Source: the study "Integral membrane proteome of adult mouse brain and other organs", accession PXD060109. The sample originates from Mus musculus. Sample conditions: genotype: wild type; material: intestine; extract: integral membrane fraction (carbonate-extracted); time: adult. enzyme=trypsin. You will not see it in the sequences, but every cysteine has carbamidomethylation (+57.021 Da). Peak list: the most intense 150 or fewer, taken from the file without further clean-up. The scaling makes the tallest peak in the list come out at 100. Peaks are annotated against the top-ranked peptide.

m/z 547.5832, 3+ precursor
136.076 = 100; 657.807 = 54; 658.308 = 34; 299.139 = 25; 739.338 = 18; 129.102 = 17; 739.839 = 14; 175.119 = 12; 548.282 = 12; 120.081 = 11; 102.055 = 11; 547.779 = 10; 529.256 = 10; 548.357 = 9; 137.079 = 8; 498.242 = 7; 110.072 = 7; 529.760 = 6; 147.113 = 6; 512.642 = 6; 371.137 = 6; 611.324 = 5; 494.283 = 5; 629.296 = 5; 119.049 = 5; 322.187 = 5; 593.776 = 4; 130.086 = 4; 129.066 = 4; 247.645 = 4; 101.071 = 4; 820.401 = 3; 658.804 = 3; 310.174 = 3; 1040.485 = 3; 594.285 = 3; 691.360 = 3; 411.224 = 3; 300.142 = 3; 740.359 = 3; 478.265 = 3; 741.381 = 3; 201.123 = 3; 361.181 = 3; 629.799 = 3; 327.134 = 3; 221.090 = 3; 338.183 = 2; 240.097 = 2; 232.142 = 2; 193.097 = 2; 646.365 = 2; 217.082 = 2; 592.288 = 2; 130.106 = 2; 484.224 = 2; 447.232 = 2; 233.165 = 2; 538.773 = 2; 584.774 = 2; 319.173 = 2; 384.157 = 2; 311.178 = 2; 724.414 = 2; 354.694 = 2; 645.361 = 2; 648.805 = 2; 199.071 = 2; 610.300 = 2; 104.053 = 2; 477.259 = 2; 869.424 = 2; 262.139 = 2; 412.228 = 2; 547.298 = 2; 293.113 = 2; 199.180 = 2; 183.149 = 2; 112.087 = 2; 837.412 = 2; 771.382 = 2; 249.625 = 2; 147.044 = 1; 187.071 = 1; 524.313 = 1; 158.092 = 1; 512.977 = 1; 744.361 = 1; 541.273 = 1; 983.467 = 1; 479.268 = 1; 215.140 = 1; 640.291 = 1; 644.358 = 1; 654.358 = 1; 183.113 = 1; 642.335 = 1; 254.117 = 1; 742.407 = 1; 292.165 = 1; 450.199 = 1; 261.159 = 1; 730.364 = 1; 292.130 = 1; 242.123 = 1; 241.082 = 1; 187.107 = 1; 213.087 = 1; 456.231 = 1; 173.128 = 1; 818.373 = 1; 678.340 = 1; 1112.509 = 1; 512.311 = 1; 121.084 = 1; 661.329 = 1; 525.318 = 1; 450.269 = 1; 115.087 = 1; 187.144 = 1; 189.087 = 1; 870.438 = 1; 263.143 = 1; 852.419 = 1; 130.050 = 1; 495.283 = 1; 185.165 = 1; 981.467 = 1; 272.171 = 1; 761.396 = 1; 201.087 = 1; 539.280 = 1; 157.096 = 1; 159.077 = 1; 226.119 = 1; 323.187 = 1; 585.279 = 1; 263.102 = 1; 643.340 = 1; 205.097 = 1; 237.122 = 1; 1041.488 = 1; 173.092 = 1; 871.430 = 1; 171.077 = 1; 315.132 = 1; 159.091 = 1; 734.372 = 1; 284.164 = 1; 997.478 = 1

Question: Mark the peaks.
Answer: 101.07 = int GA-CO, 102.06 = imm. E, 112.09 = imm. R-NH3, 129.07 = int GA, 136.08 = imm. Y, 137.08 = imm. Y iso1, 158.09 = y1-NH3+, 159.08 = int EG-CO, 173.09 = int AE-CO, 175.12 = y1+, 187.07 = int EG, 193.10 = int YG-CO, 201.09 = int AE, 221.09 = int YG, 247.65 = y3++, 292.13 = int YGA, 293.11 = int YE, 299.14 = a2+, 300.14 = a2+ iso1, 315.13 = int GAEG, 327.13 = b2+, 338.18 = y2+, 354.69 = y5++, 384.16 = b3+, 477.26 = y3-NH3+, 494.28 = y3+, 495.28 = y3+ iso1, 529.26 = y8++, 529.76 = y8++ iso1, 584.77 = y9-H2O++, 585.28 = y9-H2O++ iso1, 592.29 = y4-NH3+, 593.78 = y9++, 629.30 = y10++, 629.80 = y10++ iso1, 648.81 = y11-H2O++, 657.81 = y11++, 658.31 = y11++ iso1, 658.80 = y11++ iso2, 739.34 = y12++, 739.84 = y12++ iso1, 820.40 = y6-NH3+, 983.47 = y7-NH3+, 1040.49 = y8-NH3+, 1041.49 = y8-NH3+ iso1

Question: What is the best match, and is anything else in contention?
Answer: YYGAEGYEVDRYR (almost certain, 99%)

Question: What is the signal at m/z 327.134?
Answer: Assignment for m/z 327.134: b2+, i.e. the first 2 residues (YY), charge 1+.